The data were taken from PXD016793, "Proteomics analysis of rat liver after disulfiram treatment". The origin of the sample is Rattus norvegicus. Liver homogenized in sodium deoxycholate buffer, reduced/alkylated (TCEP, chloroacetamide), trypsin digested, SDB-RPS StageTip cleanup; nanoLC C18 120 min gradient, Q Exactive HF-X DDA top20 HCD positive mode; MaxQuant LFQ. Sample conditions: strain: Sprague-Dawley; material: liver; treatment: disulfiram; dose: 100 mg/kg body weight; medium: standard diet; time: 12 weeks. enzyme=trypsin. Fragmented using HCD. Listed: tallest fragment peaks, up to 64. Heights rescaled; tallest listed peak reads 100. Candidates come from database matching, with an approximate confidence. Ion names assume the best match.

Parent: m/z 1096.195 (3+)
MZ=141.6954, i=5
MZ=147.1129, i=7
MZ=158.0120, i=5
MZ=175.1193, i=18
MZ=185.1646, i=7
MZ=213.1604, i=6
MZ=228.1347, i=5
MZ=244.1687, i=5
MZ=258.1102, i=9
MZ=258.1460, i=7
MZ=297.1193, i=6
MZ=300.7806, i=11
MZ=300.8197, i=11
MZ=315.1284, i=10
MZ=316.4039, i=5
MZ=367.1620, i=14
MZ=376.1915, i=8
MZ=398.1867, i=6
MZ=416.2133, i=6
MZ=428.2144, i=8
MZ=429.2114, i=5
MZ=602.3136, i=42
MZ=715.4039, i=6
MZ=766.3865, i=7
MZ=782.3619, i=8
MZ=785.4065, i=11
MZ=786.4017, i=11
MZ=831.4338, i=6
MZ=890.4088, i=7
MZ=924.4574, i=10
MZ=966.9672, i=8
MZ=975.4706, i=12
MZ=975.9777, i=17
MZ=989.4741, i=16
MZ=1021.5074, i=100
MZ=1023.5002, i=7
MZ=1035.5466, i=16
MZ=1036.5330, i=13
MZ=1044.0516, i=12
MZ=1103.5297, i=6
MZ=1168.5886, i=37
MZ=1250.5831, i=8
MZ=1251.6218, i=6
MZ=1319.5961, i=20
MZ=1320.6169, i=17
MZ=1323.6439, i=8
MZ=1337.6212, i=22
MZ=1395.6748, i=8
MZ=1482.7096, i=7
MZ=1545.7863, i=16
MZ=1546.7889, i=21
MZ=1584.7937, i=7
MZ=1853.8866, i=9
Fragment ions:
175.1193: y(1)
766.3865: y(5)
924.4574: y(7)
1021.5074: y(8)
1168.5886: y(9)
1482.7096: y(12)
975.4706: y(17)^2
315.1284: b(2)
890.4088: b(6)
989.4741: b(7)
1103.5297: b(8)
1250.5831: b(9)
1337.6212: b(10)
966.9672: y(17)-17^2
297.1193: b(2)-18
1319.5961: b(10)-18
1320.6169: b(10)-17
228.1347: int(NL)
367.1620: int(PPGD)
416.2133: int(TSNL)
429.2114: int(FSPP)
975.9777: y(17)^2 iso1
Match: (+57.02)-EQFYHKVNFSPPGDTSNLFPGTWYLER
Chance of being right: 25%
Other possibilities: E(+57.02)QFYHKVNFSPPGDTSNLFPGTWYLER (confidence 10%)
Observed mass: 3285.563 Da